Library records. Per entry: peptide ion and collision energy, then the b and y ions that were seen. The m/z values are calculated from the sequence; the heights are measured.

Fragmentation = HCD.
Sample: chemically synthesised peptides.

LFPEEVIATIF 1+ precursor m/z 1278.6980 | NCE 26
1) 564.339 (10) [y5]
2) 616.298 (11) [b5]
3) 715.366 (100) [b6]
4) 828.450 (72) [b7]
5) 899.487 (56) [b8]
6) 1000.535 (56) [b9]
7) 1018.546 (15) [y9]
8) 1113.619 (25) [b10]

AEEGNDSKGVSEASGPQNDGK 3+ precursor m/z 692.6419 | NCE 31
1) 201.087 (99) [b2]
2) 204.134 (19) [y2]
3) 319.161 (8) [y3]
4) 329.661 (25) [y6++]
5) 330.130 (11) [b3]
6) 358.172 (19) [y7++]
7) 401.688 (17) [y8++]
8) 433.204 (17) [y4]
9) 537.739 (7) [b11++]
10) 637.778 (6) [b13++]
11) 658.315 (53) [y6]
12) 715.337 (58) [y7]
13) 730.852 (14) [y15++]
14) 788.366 (11) [y16++]
15) 802.369 (88) [y8]
16) 845.387 (10) [y17++]
17) 873.406 (38) [y9]
18) 873.898 (72) [y18++]
19) 888.369 (10) [b9]
20) 938.419 (100) [y19++]
21) 987.438 (20) [b10]
22) 1002.449 (15) [y10]
23) 1074.470 (11) [b11]
24) 1089.481 (32) [y11]
25) 1245.571 (18) [y13]

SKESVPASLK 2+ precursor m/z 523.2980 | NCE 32
1) 147.113 (31) [y1]
2) 216.134 (53) [b2]
3) 260.197 (6) [y2]
4) 345.177 (28) [b3]
5) 347.229 (9) [y3]
6) 418.266 (4) [y4]
7) 432.209 (5) [b4]
8) 479.782 (18) [y9++]
9) 515.319 (72) [y5]
10) 531.277 (10) [b5]
11) 614.387 (9) [y6]
12) 699.367 (5) [b7]
13) 701.419 (55) [y7]
14) 786.399 (6) [b8]
15) 830.462 (100) [y8]

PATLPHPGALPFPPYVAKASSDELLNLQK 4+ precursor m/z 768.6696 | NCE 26
1) 147.113 (12) [y1]
2) 169.097 (32) [b2]
3) 270.145 (13) [b3]
4) 275.171 (7) [y2]
5) 309.174 (10) [b6++]
6) 383.229 (10) [b4]
7) 386.211 (6) [b8++]
8) 388.255 (7) [y3]
9) 421.730 (34) [b9++]
10) 478.272 (71) [b10++]
11) 480.282 (3) [b5]
12) 502.298 (10) [y4]
13) 526.798 (18) [b11++]
14) 560.305 (3) [y15+++]
15) 592.656 (4) [y16+++]
16) 600.332 (37) [b12++]
17) 615.382 (9) [y5]
18) 617.341 (32) [b6]
19) 625.007 (100) [y17+++]
20) 642.693 (5) [b19+++]
21) 648.859 (11) [b13++]
22) 673.370 (12) [y12++]
23) 706.381 (18) [y19+++]
24) 708.888 (8) [y13++]
25) 714.393 (6) [b7]
26) 758.422 (6) [y14++]
27) 778.917 (8) [b15++]
28) 782.071 (5) [b23+++]
29) 819.113 (14) [y23+++]
30) 819.765 (26) [b24+++]
31) 828.451 (6) [b16++]
32) 839.954 (5) [y15++]
33) 842.452 (9) [b9]
34) 888.481 (37) [y16++]
35) 897.150 (8) [y25+++]
36) 937.007 (88) [y17++]
37) 955.536 (31) [b10]
38) 968.527 (22) [y27+++]
39) 972.536 (7) [y8]
40) 992.206 (8) [y28+++]
41) 1010.541 (11) [y18++]
42) 1059.068 (47) [y19++]
43) 1059.568 (85) [y9]
44) 1146.600 (15) [y10]
45) 1199.657 (31) [b12]
46) 1217.637 (16) [y11]
47) 1228.165 (7) [y23++]

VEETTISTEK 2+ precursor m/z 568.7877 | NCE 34
1) 147.113 (60) [y1]
2) 229.118 (100) [b2]
3) 276.155 (8) [y2]
4) 358.161 (6) [b3]
5) 377.203 (26) [y3]
6) 464.235 (76) [y4]
7) 560.256 (14) [b5]
8) 577.319 (28) [y5]
9) 678.367 (30) [y6]
10) 779.415 (49) [y7]
11) 908.457 (90) [y8]
12) 1037.500 (32) [y9]

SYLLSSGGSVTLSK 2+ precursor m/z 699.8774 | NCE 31
1) 147.113 (4) [y1]
2) 234.145 (11) [y2]
3) 251.103 (95) [b2]
4) 347.229 (8) [y3]
5) 364.187 (62) [b3]
6) 418.230 (1) [y9++]
7) 448.277 (19) [y4]
8) 477.271 (5) [b4]
9) 518.288 (1) [y11++]
10) 547.345 (3) [y5]
11) 564.303 (2) [b5]
12) 574.830 (1) [y12++]
13) 634.377 (3) [y6]
14) 691.398 (8) [y7]
15) 748.420 (27) [y8]
16) 835.452 (39) [y9]
17) 922.484 (100) [y10]
18) 1035.568 (47) [y11]
19) 1148.652 (15) [y12]

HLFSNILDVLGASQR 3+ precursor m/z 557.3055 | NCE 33
1) 175.119 (6) [y1]
2) 243.129 (2) [b4++]
3) 251.150 (5) [b2]
4) 316.180 (3) [y6++]
5) 356.692 (6) [b6++]
6) 390.210 (7) [y3]
7) 398.219 (3) [b3]
8) 413.235 (7) [b7++]
9) 461.247 (9) [y4]
10) 470.748 (4) [b8++]
11) 485.251 (3) [b4]
12) 518.268 (100) [y5]
13) 599.294 (29) [b5]
14) 631.352 (37) [y6]
15) 684.370 (6) [b13++]
16) 712.378 (41) [b6]
17) 730.421 (9) [y7]
18) 825.462 (5) [b7]
19) 845.448 (23) [y8]
20) 940.489 (41) [b8]
21) 1039.557 (15) [b9]

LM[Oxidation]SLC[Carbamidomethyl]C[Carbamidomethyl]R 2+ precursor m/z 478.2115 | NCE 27
1) 175.119 (10) [y1]
2) 261.127 (24) [b2]
3) 348.152 (7) [y5++]
4) 348.159 (7) [b3]
5) 421.669 (18) [y6++]
6) 495.180 (15) [y3]
7) 608.264 (7) [y4]
8) 695.296 (100) [y5]
9) 842.332 (15) [y6]

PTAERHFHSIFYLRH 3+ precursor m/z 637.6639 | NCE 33
1) 156.077 (64) [y1]
2) 199.108 (20) [b2]
3) 312.178 (6) [y2]
4) 346.677 (9) [b6++]
5) 399.187 (4) [b4]
6) 420.212 (10) [b7++]
7) 425.262 (10) [y3]
8) 468.259 (12) [y7++]
9) 488.741 (58) [b8++]
10) 532.257 (69) [b9++]
11) 536.788 (20) [y8++]
12) 555.289 (18) [b5]
13) 588.325 (34) [y4]
14) 588.799 (15) [b10++]
15) 610.322 (10) [y9++]
16) 662.333 (10) [b11++]
17) 692.347 (34) [b6]
18) 735.394 (88) [y5]
19) 743.865 (7) [b12++]
20) 756.902 (11) [y11++]
21) 800.407 (4) [b13++]
22) 821.423 (18) [y12++]
23) 839.416 (100) [b7]
24) 848.478 (57) [y6]
25) 856.942 (72) [y13++]
26) 878.458 (11) [b14++]
27) 907.466 (89) [y14++]
28) 935.510 (98) [y7]
29) 976.475 (8) [b8]
30) 1072.569 (11) [y8]
31) 1219.637 (4) [y9]

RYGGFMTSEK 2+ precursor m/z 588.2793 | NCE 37
1) 147.113 (100) [y1]
2) 276.155 (19) [y2]
3) 363.187 (28) [y3]
4) 407.189 (5) [b7++]
5) 434.215 (14) [b4]
6) 464.235 (11) [y4]
7) 581.283 (82) [b5]
8) 712.324 (46) [b6]
9) 813.371 (19) [b7]
10) 856.387 (17) [y8]
11) 900.403 (27) [b8]
12) 1029.446 (24) [b9]

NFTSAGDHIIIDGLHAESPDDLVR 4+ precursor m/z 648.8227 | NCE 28
1) 175.119 (3) [y1]
2) 262.119 (24) [b2]
3) 363.166 (5) [b3]
4) 387.271 (5) [y3]
5) 401.209 (1) [y7++]
6) 502.298 (3) [y4]
7) 569.778 (10) [y10++]
8) 634.002 (4) [y17+++]
9) 654.831 (14) [y12++]
10) 672.345 (2) [y18+++]
11) 691.352 (10) [y19+++]
12) 712.344 (5) [y13++]
13) 714.378 (6) [y6]
14) 715.031 (17) [y20+++]
15) 744.041 (39) [y21+++]
16) 768.886 (9) [y14++]
17) 777.724 (100) [y22+++]
18) 801.410 (6) [y7]
19) 825.428 (17) [y15++]
20) 826.747 (5) [y23+++]
21) 881.970 (4) [y16++]
22) 930.453 (5) [y8]
23) 950.500 (1) [y17++]
24) 1001.490 (7) [y9]
25) 1036.524 (1) [y19++]
26) 1138.549 (1) [y10]

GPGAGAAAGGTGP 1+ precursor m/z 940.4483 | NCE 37
1) 116.071 (23) [y1]
2) 155.081 (47) [b2]
3) 173.092 (41) [y2]
4) 212.103 (46) [b3]
5) 274.140 (13) [y3]
6) 283.140 (100) [b4]
7) 331.161 (3) [y4]
8) 340.162 (70) [b5]
9) 388.183 (6) [y5]
10) 411.199 (71) [b6]
11) 459.220 (5) [y6]
12) 482.236 (47) [b7]
13) 530.257 (3) [y7]
14) 553.273 (16) [b8]
15) 610.294 (5) [b9]
16) 667.316 (4) [b10]
17) 768.363 (3) [b11]

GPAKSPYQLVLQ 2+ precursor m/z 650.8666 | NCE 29
1) 147.076 (73) [y1]
2) 155.081 (4) [b2]
3) 226.119 (4) [b3]
4) 260.160 (100) [y2]
5) 351.184 (1) [b7++]
6) 354.214 (13) [b4]
7) 359.229 (6) [y3]
8) 415.214 (30) [b8++]
9) 441.246 (11) [b5]
10) 471.756 (61) [b9++]
11) 472.313 (2) [y4]
12) 521.290 (20) [b10++]
13) 538.298 (1) [b6]
14) 577.832 (3) [b11++]
15) 600.372 (1) [y5]
16) 622.356 (1) [y11++]
17) 701.362 (5) [b7]
18) 829.420 (19) [b8]
19) 860.488 (1) [y7]
20) 942.504 (31) [b9]
21) 947.520 (1) [y8]
22) 1041.573 (49) [b10]
23) 1075.615 (1) [y9]
24) 1146.652 (1) [y10]
25) 1154.657 (17) [b11]